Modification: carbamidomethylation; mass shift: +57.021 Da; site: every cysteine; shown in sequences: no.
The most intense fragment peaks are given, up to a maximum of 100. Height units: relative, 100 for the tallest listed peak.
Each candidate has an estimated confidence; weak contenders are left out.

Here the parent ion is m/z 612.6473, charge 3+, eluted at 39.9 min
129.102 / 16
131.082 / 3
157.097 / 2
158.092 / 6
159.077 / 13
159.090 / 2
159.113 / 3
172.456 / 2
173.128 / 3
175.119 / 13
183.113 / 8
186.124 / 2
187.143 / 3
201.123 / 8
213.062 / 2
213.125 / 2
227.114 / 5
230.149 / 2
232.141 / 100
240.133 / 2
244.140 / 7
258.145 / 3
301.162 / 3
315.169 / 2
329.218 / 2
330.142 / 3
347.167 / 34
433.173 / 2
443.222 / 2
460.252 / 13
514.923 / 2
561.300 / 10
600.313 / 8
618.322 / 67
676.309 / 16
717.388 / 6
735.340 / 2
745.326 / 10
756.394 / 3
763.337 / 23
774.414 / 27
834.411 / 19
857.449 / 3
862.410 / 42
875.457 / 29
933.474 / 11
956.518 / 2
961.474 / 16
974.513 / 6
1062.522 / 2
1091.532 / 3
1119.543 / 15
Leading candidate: SRPYGDSVVTGVGTINGR via the M+1 peak
Match probability: 90%
Chemical formula: C77H127N25O27
Theoretical neutral mass: 1833.9333 Da
Intensity explained: 63%
Bond coverage: 9 of 17
Measured neutral mass: 1834.920 Da (M+1 peak)
Order not fixed by the main ion series: S1-R2, P3-D6, V12-N16
Peak labels: {"129.102": "internal GV-CO", "131.082": "internal TG-CO", "157.097": "internal GV", "158.092": "y1-NH3+", "159.077": "internal TG", "173.128": "internal VT-CO", "175.119": "y1+", "183.113": "internal VT-H2O", "201.123": "internal VT", "227.114": "b2-NH3+", "232.141": "y2+", "240.133": "internal VTG-H2O", "244.140": "b2+", "258.145": "internal VTG", "315.169": "internal TGVG", "330.142": "b6-NH3++", "433.173": "internal PYGD", "600.313": "y6-NH3+", "676.309": "b6+", "735.340": "a7+", "745.326": "b7-H2O+", "756.394": "y8-NH3+", "763.337": "b7+", "834.411": "a8+", "857.449": "y9-NH3+", "862.410": "b8+", "933.474": "a9+", "956.518": "y10-NH3+", "961.474": "b9+", "1062.522": "b10+", "1119.543": "b11+"}

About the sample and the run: The sample comes from Microbacterium sp. Sample conditions: strain: HG3. Digestion of the proteins employed trypsin. Spectra from Q Exactive HF.